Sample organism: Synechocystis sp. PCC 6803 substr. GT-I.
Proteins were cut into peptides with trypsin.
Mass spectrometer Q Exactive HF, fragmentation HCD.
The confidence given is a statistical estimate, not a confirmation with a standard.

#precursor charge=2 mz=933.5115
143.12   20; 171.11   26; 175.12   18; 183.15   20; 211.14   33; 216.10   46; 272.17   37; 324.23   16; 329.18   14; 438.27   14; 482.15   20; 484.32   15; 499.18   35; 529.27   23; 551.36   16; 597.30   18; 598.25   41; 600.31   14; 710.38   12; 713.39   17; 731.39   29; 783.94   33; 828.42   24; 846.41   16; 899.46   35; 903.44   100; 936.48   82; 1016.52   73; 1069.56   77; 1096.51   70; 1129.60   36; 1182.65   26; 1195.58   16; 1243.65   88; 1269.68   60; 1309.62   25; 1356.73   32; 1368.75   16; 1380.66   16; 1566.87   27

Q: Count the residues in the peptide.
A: It contains 17 residues.

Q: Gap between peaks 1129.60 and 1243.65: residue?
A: Between the peaks lies a gap of 114.05, matching asparagine (N), for which the residue mass is 114.04.

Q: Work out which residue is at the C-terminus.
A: The residue is arginine (R).

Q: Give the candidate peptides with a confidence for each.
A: AVEPLINLLGDSC[Carbamidomethyl]PLVR
Conf.: near certain
Competing matches: -

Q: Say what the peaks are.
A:
a2 143.12
b2 171.11
y1 175.12
PLI internal 324.23
PLIN internal 438.27
y4 484.32
PLINL internal 551.36
y6 731.39
y14++ 783.94
y7 846.41
y8 903.44
y9 1016.52
y10 1129.60
y11 1243.65
y12 1356.73
y14 1566.87
Probable co-eluting peptide: SQLTYDDIVNTGLANVC[Carbamidomethyl]PEISSFTR/3 at m/z 934.12, with b2 216.10, b3 329.18, y5 597.30, y6 710.38, y8 936.48, y9 1096.51, y10 1195.58, y11 1309.62, y12 1380.66